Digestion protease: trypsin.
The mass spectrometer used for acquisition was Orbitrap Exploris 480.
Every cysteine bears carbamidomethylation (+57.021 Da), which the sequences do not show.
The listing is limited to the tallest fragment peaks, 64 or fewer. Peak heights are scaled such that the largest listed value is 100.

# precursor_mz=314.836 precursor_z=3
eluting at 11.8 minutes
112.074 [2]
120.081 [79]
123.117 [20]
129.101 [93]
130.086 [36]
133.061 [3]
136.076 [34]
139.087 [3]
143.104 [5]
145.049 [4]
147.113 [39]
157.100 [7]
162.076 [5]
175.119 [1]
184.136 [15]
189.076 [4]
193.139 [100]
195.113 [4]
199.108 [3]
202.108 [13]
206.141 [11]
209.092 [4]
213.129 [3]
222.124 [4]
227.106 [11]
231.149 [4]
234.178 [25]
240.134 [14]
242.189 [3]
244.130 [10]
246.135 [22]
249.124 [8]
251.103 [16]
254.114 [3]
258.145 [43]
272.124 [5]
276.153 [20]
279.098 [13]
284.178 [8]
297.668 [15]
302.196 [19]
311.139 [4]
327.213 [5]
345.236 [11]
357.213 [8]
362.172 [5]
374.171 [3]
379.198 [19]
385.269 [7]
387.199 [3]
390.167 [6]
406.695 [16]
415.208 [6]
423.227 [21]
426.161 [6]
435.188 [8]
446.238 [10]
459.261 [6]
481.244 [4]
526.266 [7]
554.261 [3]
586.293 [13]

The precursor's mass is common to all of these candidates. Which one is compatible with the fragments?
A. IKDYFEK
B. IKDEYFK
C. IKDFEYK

(A)

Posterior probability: 0.99
Fragment ions:
F immonium: 120.081
y1-H2O: 129.101
y1-NH3: 130.086
Y immonium: 136.076
y1: 147.113
b2: 242.189
y2-H2O: 258.145
y2: 276.153
b3: 357.213
y6-NH3(2+): 406.695
y6(2+): 415.208
y3: 423.227
int(KDYF): 554.261
y4: 586.293